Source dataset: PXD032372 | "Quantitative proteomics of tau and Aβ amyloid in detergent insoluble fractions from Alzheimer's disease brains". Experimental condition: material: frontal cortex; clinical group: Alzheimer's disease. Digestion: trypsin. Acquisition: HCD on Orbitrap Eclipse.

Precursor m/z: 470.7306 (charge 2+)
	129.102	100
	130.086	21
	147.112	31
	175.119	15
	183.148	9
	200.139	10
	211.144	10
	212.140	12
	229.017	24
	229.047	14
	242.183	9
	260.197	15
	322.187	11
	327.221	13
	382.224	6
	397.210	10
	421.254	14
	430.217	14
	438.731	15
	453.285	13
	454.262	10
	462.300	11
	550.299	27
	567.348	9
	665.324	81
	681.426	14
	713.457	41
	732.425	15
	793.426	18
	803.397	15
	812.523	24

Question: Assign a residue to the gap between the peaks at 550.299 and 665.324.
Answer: The residue mass of aspartate (D) is 115.027, which matches the gap of 115.025.

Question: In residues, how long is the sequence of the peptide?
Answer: It contains 7 residues.

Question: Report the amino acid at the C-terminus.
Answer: R = arginine.

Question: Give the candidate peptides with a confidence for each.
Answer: M[Oxidation]KDEVFR (0.99)

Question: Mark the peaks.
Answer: 665.324 -> y5 | 550.299 -> y4 | 793.426 -> y6 | 438.731 -> prec-CH4SO++ | 175.119 -> y1 | 421.254 -> y3 | 212.140 -> b2-CH4SO | 322.187 -> y2 | 397.210 -> y6++